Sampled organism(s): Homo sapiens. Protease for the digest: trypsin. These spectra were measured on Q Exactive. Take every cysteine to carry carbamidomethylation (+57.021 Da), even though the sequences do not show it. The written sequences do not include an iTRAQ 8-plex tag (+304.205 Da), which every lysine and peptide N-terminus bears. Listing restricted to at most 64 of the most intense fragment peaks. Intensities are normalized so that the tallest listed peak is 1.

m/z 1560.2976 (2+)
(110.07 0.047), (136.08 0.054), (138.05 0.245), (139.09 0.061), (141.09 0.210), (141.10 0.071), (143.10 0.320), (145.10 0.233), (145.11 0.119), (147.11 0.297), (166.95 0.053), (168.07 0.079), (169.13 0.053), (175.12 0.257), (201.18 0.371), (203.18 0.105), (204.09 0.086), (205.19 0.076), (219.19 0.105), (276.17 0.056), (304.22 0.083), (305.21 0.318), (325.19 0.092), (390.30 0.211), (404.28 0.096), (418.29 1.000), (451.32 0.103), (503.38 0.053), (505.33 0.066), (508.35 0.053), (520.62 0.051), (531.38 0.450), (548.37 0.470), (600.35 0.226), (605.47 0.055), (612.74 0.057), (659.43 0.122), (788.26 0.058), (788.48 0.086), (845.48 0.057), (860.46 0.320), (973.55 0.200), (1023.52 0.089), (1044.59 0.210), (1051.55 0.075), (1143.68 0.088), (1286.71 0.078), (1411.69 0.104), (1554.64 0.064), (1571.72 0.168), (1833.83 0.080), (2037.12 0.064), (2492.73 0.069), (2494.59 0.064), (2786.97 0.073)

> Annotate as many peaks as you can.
{"136.08": "immonium Y", "175.12": "y1", "276.17": "y2", "305.21": "intact tag", "325.19": "int PVQ", "390.30": "a1", "418.29": "b1", "503.38": "a2", "531.38": "b2", "600.35": "y5", "659.43": "b3", "788.48": "b4", "845.48": "b5", "860.46": "y7", "973.55": "b6", "1023.52": "y8", "1044.59": "b7", "1286.71": "b9", "1411.69": "y12", "1571.72": "y13", "1833.83": "y15"}

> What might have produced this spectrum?
LLQEGQALEYVCPSGFYPYPVQTR
Confidence in the match: 99%
Next best: none close